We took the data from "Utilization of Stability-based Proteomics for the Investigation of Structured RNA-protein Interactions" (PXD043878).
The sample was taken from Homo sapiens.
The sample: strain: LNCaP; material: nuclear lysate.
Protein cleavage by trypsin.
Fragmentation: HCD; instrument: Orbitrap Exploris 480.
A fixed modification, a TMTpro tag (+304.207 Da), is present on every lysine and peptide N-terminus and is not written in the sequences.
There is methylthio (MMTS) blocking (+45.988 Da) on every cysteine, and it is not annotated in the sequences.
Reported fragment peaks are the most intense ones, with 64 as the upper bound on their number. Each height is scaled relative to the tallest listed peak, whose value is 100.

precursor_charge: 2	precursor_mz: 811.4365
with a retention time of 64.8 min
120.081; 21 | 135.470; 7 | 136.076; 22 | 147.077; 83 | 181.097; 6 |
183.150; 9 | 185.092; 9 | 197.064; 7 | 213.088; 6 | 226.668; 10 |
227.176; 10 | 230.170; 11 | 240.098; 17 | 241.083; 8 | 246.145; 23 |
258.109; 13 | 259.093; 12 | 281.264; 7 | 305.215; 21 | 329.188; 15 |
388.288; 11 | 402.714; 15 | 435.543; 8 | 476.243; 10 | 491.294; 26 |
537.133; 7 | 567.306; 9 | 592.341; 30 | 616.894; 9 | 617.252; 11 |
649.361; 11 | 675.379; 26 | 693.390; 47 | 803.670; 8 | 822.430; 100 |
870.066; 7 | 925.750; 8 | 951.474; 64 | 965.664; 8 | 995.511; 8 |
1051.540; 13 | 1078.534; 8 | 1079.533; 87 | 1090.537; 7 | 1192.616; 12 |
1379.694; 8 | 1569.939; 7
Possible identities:
#1 WTTEEQLLAVQ (99%)
Formula: C67[13C]7H117N15[15N]2O23
Theoretical neutral mass: 1620.8684 Da
Mass error: -6.1 ppm
Neutral mass: 1620.858 Da
Order not fixed by the main ion series: L8-A9
Explained peaks: 147.08 = y1, 227.18 = int(LL), 240.10 = int(EQ-H2O), 241.08 = int(EE-H2O), 246.15 = y2, 258.11 = int(EQ), 259.09 = int(EE), 305.22 = tag ion, 491.29 = b1, 592.34 = b2, 675.38 = b3-H2O, 693.39 = b3, 822.43 = b4, 951.47 = b5, 1051.54 = a6, 1079.53 = b6, 1192.62 = b7